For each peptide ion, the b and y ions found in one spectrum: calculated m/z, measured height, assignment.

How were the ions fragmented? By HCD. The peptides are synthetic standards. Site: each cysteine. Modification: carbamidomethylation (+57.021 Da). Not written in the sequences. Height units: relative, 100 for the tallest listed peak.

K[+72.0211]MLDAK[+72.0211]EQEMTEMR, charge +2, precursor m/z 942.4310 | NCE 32
mz 332.164 | h 100 | assignment b2
mz 1053.434 | h 85 | assignment y8
mz 1439.614 | h 71 | assignment y11
mz 924.391 | h 70 | assignment y7
mz 1253.550 | h 58 | assignment y9
mz 1552.698 | h 52 | assignment y12
mz 1324.587 | h 50 | assignment y10
mz 445.248 | h 49 | assignment b3
mz 667.290 | h 37 | assignment y5
mz 175.119 | h 36 | assignment y1
mz 306.159 | h 36 | assignment y2
mz 796.333 | h 33 | assignment y6
mz 560.275 | h 24 | assignment b4
mz 536.250 | h 23 | assignment y4
mz 631.312 | h 17 | assignment b5
mz 435.202 | h 13 | assignment y3
mz 662.797 | h 7 | assignment y10(2+)
mz 1683.739 | h 4 | assignment y13
mz 1217.572 | h 3 | assignment b9
mz 855.375 | h 2 | assignment b13(2+)
mz 609.290 | h 2 | assignment b9(2+)
mz 960.471 | h 1 | assignment b7
mz 831.428 | h 1 | assignment b6

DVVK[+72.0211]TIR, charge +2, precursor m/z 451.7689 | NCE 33
mz 688.435 | h 100 | assignment y5
mz 589.367 | h 79 | assignment y4
mz 389.251 | h 37 | assignment y3
mz 175.119 | h 33 | assignment y1
mz 215.103 | h 28 | assignment b2
mz 344.721 | h 13 | assignment y5(2+)
mz 288.203 | h 8 | assignment y2
mz 295.187 | h 3 | assignment y4(2+)
mz 314.171 | h 1 | assignment b3
mz 308.171 | h 1 | assignment b5(2+)
mz 787.504 | h 1 | assignment y6

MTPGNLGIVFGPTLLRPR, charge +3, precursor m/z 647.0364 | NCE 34
mz 854.007 | h 100 | assignment y16(2+)
mz 663.406 | h 84 | assignment y12(2+)
mz 805.480 | h 53 | assignment y15(2+)
mz 578.353 | h 35 | assignment y10(2+)
mz 776.970 | h 25 | assignment y14(2+)
mz 719.948 | h 23 | assignment y13(2+)
mz 528.819 | h 18 | assignment y9(2+)
mz 272.172 | h 16 | assignment y2
mz 634.896 | h 14 | assignment y11(2+)
mz 233.095 | h 12 | assignment b2
mz 1056.631 | h 10 | assignment y9
mz 455.285 | h 9 | assignment y8(2+)
mz 909.563 | h 9 | assignment y8
mz 175.119 | h 6 | assignment y1
mz 904.531 | h 5 | assignment y17(2+)
mz 852.541 | h 5 | assignment y7
mz 426.774 | h 4 | assignment y7(2+)
mz 1155.700 | h 4 | assignment y10
mz 1325.805 | h 2 | assignment y12
mz 541.357 | h 1 | assignment y4
mz 1268.784 | h 1 | assignment y11
mz 428.273 | h 1 | assignment y3
mz 755.489 | h 1 | assignment y6
mz 327.724 | h 1 | assignment y5(2+)
mz 271.182 | h 1 | assignment y4(2+)

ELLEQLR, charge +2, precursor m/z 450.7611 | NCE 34
mz 545.304 | h 100 | assignment y4
mz 658.388 | h 68 | assignment y5
mz 416.262 | h 37 | assignment y3
mz 175.119 | h 23 | assignment y1
mz 243.134 | h 17 | assignment b2
mz 288.203 | h 13 | assignment y2
mz 771.472 | h 3 | assignment y6
mz 329.698 | h 1 | assignment y5(2+)
mz 356.218 | h 1 | assignment b3